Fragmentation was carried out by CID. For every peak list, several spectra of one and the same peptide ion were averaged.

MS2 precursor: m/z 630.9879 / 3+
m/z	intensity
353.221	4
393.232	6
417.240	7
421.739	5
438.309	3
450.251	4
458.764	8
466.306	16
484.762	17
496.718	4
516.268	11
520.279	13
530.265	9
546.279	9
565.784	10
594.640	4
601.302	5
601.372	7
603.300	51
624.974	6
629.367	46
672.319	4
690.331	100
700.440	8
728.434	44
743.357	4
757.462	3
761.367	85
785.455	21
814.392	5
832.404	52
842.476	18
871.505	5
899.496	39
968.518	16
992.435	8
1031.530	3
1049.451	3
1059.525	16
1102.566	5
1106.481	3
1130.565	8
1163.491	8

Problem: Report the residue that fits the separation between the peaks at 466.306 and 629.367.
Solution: The spacing comes out at 163.061. That corresponds to tyrosine (Y), residue mass 163.063.

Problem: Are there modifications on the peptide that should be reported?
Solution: Yes, report carbamidomethylation on C10.

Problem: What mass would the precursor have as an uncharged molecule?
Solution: 1889.942 Da, from (m/z − 1.00728) × 3.

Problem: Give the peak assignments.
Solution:
y3	417.240
y4	546.279
y5	603.300
y6	690.331
y7	761.367
y8	832.404
y9	992.435
y9^2+	496.718
y10	1049.451
y11	1106.481
y12	1163.491
b3	353.221
b4	466.306
b5	629.367
b6	728.434
b7	785.455
b7^2+	393.232
b8	842.476
b8^2+	421.739
b9	899.496
b9^2+	450.251
b10	1059.525
b10^2+	530.265
b11	1130.565
b11^2+	565.784
b12^2+	601.302
y6-H2O	672.319
y7-H2O	743.357
y8-H2O	814.392
a4	438.309
a5	601.372
a6	700.440
a7	757.462
a9	871.505
a10	1031.530
a11	1102.566
precursor-H2O^3+	624.974

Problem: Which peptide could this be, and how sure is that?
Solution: RPVLYVGGGC[+57.0215]AASGEELR
Est. probability: 99%